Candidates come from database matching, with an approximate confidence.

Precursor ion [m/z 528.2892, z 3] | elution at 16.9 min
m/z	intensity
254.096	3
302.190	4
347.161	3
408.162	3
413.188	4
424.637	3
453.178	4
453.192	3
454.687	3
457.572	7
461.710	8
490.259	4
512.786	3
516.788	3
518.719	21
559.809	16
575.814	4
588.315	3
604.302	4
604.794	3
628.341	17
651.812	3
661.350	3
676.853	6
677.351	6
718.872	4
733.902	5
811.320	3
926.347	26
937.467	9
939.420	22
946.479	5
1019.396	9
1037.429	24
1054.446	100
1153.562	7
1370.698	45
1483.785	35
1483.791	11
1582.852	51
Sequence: VLDHSTREIVNTAK
Conf.: high, 90%
Modifications: none
Molecular formula: C67H115N21O23
Calculated monoisotopic mass: 1581.8475 Da
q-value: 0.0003
Protein: Small ribosomal subunit protein uS10 (rpsJ, B8H4D3)
Residues: 17-30
Taxon: Caulobacter vibrioides
Precursor neutral mass: 1581.846 Da
Residues the ladder does not order: S5-V10, N11-A13
Assigned peaks: y12 3+ = 457.57; y10 2+ = 559.81; b10 2+ = 575.81; y11 2+ = 628.34; y12-H2O 2+ = 676.85; y12-H2O 2+ isotope = 677.35; b13 2+ = 718.87; y12 = 1370.70; y13 = 1483.79; p = 1582.85

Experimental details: This sample is of Caulobacter vibrioides NA1000 origin. Sample details: strain: NA1000; medium: PYE. The digest was prepared with trypsin. Source instrument: timsTOF Pro.